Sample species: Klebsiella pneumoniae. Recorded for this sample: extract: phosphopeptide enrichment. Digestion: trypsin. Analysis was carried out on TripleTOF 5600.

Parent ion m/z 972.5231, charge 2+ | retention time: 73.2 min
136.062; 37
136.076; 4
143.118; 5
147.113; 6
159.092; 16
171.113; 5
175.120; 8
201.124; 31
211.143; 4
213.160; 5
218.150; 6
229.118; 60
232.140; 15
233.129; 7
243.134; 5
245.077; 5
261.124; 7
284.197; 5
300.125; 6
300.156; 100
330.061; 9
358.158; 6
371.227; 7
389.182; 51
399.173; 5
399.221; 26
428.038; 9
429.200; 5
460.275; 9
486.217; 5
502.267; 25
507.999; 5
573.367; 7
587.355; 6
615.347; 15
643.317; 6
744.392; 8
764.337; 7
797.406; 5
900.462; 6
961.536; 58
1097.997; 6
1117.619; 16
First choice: DIAVLEDAGVPYQLLEAK
Probability correct: 0.99
Theoretical neutral mass: 1943.0252 Da | Intensity explained: 76% | Backbone bonds with an ion: 9 of 17 | Protein match: D-amino acid dehydrogenase (dadA, A6TAW4) | Protein positions: 153-170 | Precursor neutral mass: 1943.032 Da | Residues whose order the peaks leave open: D1-I2, L5-A8, G9-V10, P11-Q13, L15-E16
Assigned peaks:
ion	m/z
immonium Y	136.076
internal AV-CO	143.118
y(1)	147.113
internal AV	171.113
a(2)	201.124
internal VL	213.160
y(2)	218.150
b(2)	229.118
internal PY-CO	233.129
internal LE	243.134
internal ED	245.077
internal PY	261.124
internal IAV	284.197
b(3)	300.156
internal LED	358.158
a(4)	371.227
internal PYQ	389.182
b(4)	399.221
internal LEDA	429.200
y(4)	460.275
internal PYQL	502.267
y(5)	573.367
internal PYQLL	615.347
internal PYQLLE	744.392
y(8)	961.536
y(10)	1117.619